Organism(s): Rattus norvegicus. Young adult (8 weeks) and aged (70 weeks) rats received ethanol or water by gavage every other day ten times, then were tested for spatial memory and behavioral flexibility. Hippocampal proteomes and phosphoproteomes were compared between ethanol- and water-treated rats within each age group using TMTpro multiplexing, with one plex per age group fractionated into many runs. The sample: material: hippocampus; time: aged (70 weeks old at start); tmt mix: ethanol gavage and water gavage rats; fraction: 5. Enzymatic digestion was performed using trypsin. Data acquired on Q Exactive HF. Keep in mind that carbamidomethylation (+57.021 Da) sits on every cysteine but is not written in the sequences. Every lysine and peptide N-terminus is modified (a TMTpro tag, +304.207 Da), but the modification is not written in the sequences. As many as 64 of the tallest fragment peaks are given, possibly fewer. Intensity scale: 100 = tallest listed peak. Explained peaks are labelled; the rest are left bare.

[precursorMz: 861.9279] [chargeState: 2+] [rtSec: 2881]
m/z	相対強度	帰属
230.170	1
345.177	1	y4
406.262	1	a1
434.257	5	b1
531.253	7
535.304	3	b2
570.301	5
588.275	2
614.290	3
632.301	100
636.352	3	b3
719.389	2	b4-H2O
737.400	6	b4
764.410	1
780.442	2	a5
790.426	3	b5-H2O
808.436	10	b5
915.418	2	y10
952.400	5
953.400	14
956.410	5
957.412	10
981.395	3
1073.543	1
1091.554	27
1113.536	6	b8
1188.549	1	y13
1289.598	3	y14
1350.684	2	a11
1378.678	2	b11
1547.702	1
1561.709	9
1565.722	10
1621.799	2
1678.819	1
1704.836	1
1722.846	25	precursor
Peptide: ETTTAPADPPAPAGT with a sodium ion in place of a proton (+21.982 Da) (unlocalised) 90%
Protein's organism: Rattus norvegicus